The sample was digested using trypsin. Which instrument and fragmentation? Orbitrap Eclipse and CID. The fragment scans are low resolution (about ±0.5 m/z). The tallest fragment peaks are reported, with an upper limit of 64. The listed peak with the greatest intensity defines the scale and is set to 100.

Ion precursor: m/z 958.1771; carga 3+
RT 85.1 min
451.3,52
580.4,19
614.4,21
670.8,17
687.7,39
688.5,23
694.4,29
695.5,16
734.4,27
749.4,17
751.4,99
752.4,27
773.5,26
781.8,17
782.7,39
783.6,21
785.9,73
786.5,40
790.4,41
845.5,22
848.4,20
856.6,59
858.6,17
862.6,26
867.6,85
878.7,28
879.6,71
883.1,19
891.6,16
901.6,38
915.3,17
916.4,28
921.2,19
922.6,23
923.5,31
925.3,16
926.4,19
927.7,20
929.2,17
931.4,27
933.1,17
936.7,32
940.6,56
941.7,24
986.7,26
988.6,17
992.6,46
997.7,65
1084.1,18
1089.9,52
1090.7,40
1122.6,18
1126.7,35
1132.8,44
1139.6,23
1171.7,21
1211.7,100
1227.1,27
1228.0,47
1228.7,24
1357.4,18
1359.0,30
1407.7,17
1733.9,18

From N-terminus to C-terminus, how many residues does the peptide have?
Residues: 19.

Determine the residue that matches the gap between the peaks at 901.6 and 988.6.
That is a gap of 87.0, so it matches serine (S) (residue mass 87.0).

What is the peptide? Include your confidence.
[+304.2071]-LNLQQSGSFQYYFLQGNEK[+304.2071]
Reliability: firm, 99%

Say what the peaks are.
451.3 y1
580.4 y2
694.4 y3
695.5 y3 isotope
734.4 y4-NH3
751.4 y4
752.4 y4 isotope
773.5 b4
785.9 b11^2+
858.6 b12-H2O^2+
867.6 b12^2+
879.6 y5
901.6 b5
986.7 y14^2+
988.6 b6
992.6 y6
997.7 b14^2+
1089.9 b16^2+
1122.6 y7-NH3
1132.8 b8
1139.6 y7
1211.7 b18^2+
1228.0 y18^2+
1407.7 b10
1733.9 b12

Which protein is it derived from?
Glycogen debranching enzyme (AGL, P35573), residues 83 to 101.

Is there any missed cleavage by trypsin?
No site was missed.

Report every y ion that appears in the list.
y1, y2, y3, y4, y5, y6, y7, y14 and y18.

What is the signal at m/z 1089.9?
m/z 1089.9 is b16^2+: the first 16 residues (LNLQQSGSFQYYFLQG), charge 2+.